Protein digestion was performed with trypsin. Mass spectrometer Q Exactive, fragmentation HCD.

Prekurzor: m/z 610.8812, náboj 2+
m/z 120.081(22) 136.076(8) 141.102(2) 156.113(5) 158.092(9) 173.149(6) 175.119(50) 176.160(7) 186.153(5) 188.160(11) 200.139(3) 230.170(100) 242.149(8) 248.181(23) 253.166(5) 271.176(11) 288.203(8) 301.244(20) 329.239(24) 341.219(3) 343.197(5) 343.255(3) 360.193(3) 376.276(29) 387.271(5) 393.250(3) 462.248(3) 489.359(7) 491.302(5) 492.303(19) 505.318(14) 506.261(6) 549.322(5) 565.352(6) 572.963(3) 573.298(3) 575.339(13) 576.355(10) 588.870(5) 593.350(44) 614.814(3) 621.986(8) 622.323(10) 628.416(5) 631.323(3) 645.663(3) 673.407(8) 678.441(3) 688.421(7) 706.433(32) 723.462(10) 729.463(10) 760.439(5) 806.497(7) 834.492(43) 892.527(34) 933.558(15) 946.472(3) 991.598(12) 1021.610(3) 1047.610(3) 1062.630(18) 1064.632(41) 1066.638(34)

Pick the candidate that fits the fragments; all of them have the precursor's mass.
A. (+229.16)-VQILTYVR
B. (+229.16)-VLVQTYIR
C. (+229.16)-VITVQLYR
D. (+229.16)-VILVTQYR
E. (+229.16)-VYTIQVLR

E

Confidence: very strong
Assignments: {"immonium Y": 136.076, "y1-NH3": 158.092, "y1": 175.119, "intact tag": 230.170, "IQ internal": 242.149, "y2-NH3": 271.176, "y2": 288.203, "a1": 301.244, "b1": 329.239, "IQV internal": 341.219, "TIQ internal": 343.197, "y3": 387.271, "b2": 492.303, "YTIQ internal": 506.261, "a3": 565.352, "b3-H2O": 575.339, "b3": 593.350, "y5": 628.416, "a4": 678.441, "b4-H2O": 688.421, "b4": 706.433, "y6": 729.463, "a5": 806.497, "b5": 834.492, "y7": 892.527, "b6": 933.558}